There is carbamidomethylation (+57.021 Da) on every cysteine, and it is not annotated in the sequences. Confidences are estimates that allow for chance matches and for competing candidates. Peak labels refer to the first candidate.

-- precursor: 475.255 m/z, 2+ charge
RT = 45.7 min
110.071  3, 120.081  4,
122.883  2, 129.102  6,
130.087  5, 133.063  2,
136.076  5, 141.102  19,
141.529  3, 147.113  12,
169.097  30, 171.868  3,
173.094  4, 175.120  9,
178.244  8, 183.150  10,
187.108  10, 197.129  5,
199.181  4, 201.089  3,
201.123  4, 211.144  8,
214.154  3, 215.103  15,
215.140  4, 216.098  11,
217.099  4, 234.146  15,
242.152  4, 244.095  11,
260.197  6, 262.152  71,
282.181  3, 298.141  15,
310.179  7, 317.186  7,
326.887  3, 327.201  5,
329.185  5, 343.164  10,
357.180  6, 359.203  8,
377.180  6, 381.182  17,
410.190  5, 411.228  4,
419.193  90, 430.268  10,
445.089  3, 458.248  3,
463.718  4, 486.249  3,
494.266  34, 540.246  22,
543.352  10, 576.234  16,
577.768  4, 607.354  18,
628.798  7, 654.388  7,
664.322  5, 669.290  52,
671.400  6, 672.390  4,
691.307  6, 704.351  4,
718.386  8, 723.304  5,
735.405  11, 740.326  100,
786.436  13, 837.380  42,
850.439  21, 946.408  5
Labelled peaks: 147.113 is y1, 234.146 is y2, 381.182 is y3, 494.266 is y4, 607.354 is y5, 735.405 is y6, 850.439 is y7, 215.103 is b2, 343.164 is b3, 129.102 is y1-H2O, 130.087 is y1-NH3, 317.186 is y3-CH4SO, 430.268 is y4-CH4SO, 543.352 is y5-CH4SO, 718.386 is y6-NH3, 359.203 is y6-H2O++, 786.436 is y7-CH4SO, 187.108 is a2, 357.180 is internal DQI
Candidate: VDQIIM(ox)SK (0.99)
Modifications: oxidation on M6
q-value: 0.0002
From protein: T-complex protein 1 subunit theta (cct-8, Q9N358)
Taxon: Caenorhabditis elegans
Residues whose order the peaks leave open: none
Probable second peptide in the scan: LPAEYDSR (2+, m/z 475.73): 175.120 is y1, 211.144 is b2, 262.152 is y2, 282.181 is b3, 377.180 is y3, 411.228 is b4, 540.246 is y4, 669.290 is y5, 740.326 is y6, 837.380 is y7

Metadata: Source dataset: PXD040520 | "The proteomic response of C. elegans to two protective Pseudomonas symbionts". Sample from Caenorhabditis elegans. Sample details: material: whole body; genotype: wild type; treatment: Pseudomonas lurida MYb11; time: 12 h post L4 (young adult); medium: peptone-free medium plates. Enzyme: trypsin. MS instrument: Orbitrap Fusion Lumos | fragmentation: HCD.